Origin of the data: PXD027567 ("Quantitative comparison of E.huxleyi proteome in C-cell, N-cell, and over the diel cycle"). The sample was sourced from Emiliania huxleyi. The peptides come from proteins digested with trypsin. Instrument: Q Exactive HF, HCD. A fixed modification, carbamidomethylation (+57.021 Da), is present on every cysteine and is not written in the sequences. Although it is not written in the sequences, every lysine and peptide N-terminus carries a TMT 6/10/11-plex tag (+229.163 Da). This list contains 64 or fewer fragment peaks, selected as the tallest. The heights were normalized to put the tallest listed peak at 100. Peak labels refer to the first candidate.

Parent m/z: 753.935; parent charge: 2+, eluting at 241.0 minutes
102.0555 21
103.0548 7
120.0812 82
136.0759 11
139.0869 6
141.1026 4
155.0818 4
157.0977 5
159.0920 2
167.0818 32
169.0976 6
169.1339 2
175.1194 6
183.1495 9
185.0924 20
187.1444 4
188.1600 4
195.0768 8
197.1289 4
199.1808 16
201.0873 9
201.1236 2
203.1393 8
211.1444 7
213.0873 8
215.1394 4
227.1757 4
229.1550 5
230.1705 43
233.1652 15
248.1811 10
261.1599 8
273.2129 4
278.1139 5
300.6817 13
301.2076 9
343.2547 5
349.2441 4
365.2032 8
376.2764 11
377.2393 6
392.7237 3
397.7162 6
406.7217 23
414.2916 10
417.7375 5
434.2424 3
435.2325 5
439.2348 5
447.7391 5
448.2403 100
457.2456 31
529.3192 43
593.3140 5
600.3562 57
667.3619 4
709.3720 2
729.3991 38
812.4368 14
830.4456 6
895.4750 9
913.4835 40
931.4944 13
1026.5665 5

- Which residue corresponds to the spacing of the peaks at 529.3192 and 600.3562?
  Observed difference: 71.0370. Matching residue: alanine (A). Residue mass: 71.0371.

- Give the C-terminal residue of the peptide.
  Alanine, symbol A.

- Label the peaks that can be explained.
  203.1393 = y2, 301.2076 = b1, 414.2916 = b2, 529.3192 = b3, 600.3562 = b4, 729.3991 = b5, 830.4456 = b6, 931.4944 = b7, 812.4368 = b6-H2O, 913.4835 = b7-H2O, 1026.5665 = b8-H2O, 273.2129 = a1, 102.0555 = imm E, 120.0812 = imm F, 230.1705 = intact tag

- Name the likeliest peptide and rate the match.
  ALDAETTLFLIA
Posterior probability: 99%
Alternatives: none

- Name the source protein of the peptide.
  Glucose-6-phosphate isomerase (EHUX00137_LOCUS16099, A0A7S3S8E4), residues 191 to 202 (shared; other genes: 4).

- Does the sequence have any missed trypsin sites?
  No site was missed.